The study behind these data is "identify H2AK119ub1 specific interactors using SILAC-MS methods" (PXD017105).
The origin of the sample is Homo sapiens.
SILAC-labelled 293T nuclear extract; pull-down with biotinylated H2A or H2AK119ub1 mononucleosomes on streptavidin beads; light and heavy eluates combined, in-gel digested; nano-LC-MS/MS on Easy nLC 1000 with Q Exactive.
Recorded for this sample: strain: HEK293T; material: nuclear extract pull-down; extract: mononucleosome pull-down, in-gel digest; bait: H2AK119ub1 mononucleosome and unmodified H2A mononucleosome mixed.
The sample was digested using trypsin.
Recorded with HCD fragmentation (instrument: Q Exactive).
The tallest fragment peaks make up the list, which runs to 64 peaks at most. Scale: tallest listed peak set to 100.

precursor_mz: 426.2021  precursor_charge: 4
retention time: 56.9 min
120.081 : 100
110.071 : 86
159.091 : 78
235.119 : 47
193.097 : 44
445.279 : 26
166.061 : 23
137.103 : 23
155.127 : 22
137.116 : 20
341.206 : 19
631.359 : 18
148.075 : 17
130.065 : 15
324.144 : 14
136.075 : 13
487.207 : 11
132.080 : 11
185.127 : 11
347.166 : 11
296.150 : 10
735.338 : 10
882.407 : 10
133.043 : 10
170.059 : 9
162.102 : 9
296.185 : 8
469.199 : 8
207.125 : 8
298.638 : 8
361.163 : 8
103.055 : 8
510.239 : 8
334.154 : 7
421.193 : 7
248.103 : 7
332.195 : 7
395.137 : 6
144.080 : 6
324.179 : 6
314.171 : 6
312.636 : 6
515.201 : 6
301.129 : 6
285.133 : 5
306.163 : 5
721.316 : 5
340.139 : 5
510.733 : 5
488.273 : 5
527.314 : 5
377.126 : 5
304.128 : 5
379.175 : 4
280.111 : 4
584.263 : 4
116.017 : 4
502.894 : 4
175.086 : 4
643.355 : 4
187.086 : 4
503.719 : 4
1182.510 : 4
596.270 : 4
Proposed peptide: VPHWYHFSC[+57.0215]FWK[+8.0142] - 0.95
Modified residues: carbamidomethylation on C9 and a heavy SILAC label on K12
Mass error: -0.5 ppm
Backbone bonds with an ion: 7 of 11
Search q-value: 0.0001
Protein: Poly [ADP-ribose] polymerase 1 (PARP1, P09874)
Location: 48-59
Organism: Homo sapiens
Order taken from the database: V1-W4, S8-C9
Peak identities: 110.071 imm. H, 120.081 imm. F, 133.043 imm. C(cam), 136.075 imm. Y, 137.116 y1-H2O, 155.127 y1, 159.091 imm. W, 207.125 int(PH-CO), 235.119 int(PH), 285.133 int(HF), 296.150 int(HW-CO), 301.129 int(YH), 306.163 int(FW-CO), 324.144 int(HW), 324.179 y2-NH3, 334.154 int(FW), 341.206 y2, 377.126 int(FSC[+57.0215]-H2O), 395.137 int(FSC[+57.0215]), 487.207 int(HWY), 488.273 y3, 510.239 y7^2, 584.263 int(PHWY), 721.316 int(PHWYH), 735.338 y5, 882.407 y6, 1182.510 y8